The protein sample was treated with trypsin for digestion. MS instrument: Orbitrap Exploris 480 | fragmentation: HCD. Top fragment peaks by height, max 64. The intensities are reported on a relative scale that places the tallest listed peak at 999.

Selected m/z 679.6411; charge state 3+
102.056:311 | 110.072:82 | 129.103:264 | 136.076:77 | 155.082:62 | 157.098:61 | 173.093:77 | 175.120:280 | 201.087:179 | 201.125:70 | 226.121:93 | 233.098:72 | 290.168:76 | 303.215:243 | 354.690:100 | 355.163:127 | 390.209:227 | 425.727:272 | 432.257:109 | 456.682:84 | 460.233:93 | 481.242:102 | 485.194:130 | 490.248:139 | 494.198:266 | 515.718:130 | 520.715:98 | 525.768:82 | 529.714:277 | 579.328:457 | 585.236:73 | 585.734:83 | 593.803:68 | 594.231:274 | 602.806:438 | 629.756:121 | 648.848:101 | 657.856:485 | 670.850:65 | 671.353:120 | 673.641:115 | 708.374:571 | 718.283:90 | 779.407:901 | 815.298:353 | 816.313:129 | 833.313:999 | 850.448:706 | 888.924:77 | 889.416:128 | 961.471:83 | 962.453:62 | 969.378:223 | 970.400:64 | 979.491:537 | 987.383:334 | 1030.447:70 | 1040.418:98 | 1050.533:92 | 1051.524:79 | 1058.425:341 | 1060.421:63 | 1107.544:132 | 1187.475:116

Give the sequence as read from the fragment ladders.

The precursor ion (m/z 679.6411, charge 3+) has a neutral mass of 2035.901 Da.

y ions: C-terminus first, starting mass water plus a proton (19.018):
y1 175.120: +156.102 = R
y2 303.215: +128.095 = K
y3 432.257: +129.042 = E
y4 579.328: +147.071 = F
y5 708.374: +129.046 = E
y6 779.407: +71.033 = A
y7 850.448: +71.041 = A
y8 979.491: +129.043 = E
y9 1050.533: +71.042 = A
y10 1107.544: +57.011 = G
Interval from the last y ion to the full peptide (MH+): 929.36 = an unread stretch

Here is the b series, read from the N-terminus and starting from a proton (1.007):
b? 718.283: +717.276 = an unread stretch
b? 833.313: +115.030 = D
b? 987.383: +154.070 = a gap consistent with G + P
b? 1058.425: +71.042 = A
b? 1187.475: +129.050 = E

Across the two ladders, b 833.313 to the complement of y 1107.544: 97.06 = P

The steps fix (717.276 Da)DPGAEAAEFEKR, where a mass stands for residues that they leave open.

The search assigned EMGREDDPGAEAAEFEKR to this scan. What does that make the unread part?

EMGRED accounts for the 717.276 gap (calc. 717.275).
Total: 2035.891 Da calculated, 2035.901 Da from the precursor.

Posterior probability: 0.99
Identified fragments:
ion	m/z
a1	102.056
int PG	155.082
int AE-CO	173.093
y1	175.120
int AE	201.087
int PGA	226.121
a2	233.098
y4^2+	290.168
y2	303.215
y5^2+	354.690
int PGAE	355.163
y6^2+	390.209
y7^2+	425.727
y3	432.257
b8-H2O^2+	456.682
y8-H2O^2+	481.242
b9-H2O^2+	485.194
y8^2+	490.248
b9^2+	494.198
b10-H2O^2+	520.715
y9^2+	525.768
b10^2+	529.714
y4	579.328
b11-H2O^2+	585.236
b11-H2O^2+ isotope	585.734
y11-H2O^2+	593.803
b11^2+	594.231
y11^2+	602.806
b12^2+	629.756
precursor-H2O^3+	673.641
y5	708.374
b6	718.283
y6	779.407
b7-H2O	815.298
b7	833.313
y7	850.448
y16^2+	888.924
y8-H2O	961.471
y8-NH3	962.453
b9-H2O	969.378
y8	979.491
b9	987.383
b10-H2O	1040.418
y9	1050.533
b10	1058.425
y10	1107.544
b11	1187.475